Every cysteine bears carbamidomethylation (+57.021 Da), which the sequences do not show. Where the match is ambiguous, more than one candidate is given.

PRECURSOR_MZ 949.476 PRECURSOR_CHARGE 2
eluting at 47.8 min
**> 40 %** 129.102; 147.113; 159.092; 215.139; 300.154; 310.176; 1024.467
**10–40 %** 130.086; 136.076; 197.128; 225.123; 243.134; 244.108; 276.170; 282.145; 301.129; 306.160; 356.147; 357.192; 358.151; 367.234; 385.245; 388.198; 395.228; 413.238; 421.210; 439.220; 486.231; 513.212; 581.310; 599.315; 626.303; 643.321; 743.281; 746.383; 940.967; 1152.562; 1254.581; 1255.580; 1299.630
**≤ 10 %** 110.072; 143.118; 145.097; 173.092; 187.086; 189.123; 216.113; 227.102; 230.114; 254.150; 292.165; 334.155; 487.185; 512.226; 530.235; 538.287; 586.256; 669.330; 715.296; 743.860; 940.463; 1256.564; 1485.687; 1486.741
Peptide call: EIGLWFKPEEMVEYK (0.99)
Bond coverage: 11 of 14
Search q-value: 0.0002
Source protein: Nucleoside diphosphate kinase (nme1, B5DGC6)
Location: 129-143
Organism: Salmo salar
Precursor neutral mass: 1896.937 Da
Order taken from the database: E1-I2, P8-E10
Peaks accounted for: {"y1": 147.113, "y2": 310.176, "y3": 439.220, "y4": 538.287, "y5": 669.330, "y8": 1024.467, "y9": 1152.562, "y10": 1299.630, "b2": 243.134, "b3": 300.154, "b4": 413.238, "b5": 599.315, "b6": 746.383, "y1-H2O": 129.102, "y1-NH3": 130.086, "y2-H2O": 292.165, "y3-H2O": 421.210, "b2-H2O": 225.123, "b3-H2O": 282.145, "b4-H2O": 395.228, "b5-H2O": 581.310, "a2": 215.139, "a4": 385.245, "prec-H2O 2+": 940.463, "prec-NH3 2+": 940.967, "int(PE)": 227.102, "int(FK)": 276.170, "int(WF-CO)": 306.160, "int(WF)": 334.155, "int(PEE)": 356.147, "int(GLW)": 357.192, "int(PEEM)": 487.185, "int(PEEMV)": 586.256, "int(PEEMVE)": 715.296, "imm Y": 136.076, "imm W": 159.092}

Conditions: Species: Salmo salar. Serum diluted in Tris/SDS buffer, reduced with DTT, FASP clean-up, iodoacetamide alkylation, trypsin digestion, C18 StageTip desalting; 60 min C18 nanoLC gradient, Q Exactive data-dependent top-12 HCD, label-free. Experimental condition: material: blood serum. Protein cleavage by trypsin. The mass spectrometer used was Q Exactive, with HCD as the fragmentation method.